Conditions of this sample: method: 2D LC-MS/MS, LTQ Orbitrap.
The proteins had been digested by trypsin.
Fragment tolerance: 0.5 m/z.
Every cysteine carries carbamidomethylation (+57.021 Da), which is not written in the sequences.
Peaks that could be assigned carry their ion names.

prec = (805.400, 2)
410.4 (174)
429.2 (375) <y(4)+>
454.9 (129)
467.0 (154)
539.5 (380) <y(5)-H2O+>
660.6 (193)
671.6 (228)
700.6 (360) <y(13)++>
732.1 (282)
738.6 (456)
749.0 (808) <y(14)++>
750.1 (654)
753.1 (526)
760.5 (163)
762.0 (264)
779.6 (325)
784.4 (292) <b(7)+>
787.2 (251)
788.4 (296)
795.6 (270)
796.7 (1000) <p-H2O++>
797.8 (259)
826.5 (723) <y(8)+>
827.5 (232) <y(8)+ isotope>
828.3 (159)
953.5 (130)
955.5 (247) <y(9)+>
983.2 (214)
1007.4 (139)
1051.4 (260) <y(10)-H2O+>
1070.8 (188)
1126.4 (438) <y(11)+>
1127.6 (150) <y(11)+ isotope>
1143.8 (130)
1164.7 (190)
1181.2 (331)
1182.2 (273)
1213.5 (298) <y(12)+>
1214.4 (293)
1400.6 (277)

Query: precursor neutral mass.
Using (m/z − 1.00728) × 2, the mass is 1608.785 Da.

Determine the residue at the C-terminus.
K, that is, lysine.

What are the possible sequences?
IPWSGNEPTAQPNAK
Chance of being right: 0.99

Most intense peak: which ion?
m/z 796.7 is identified as p-H2O++, representing the whole peptide after loss of water.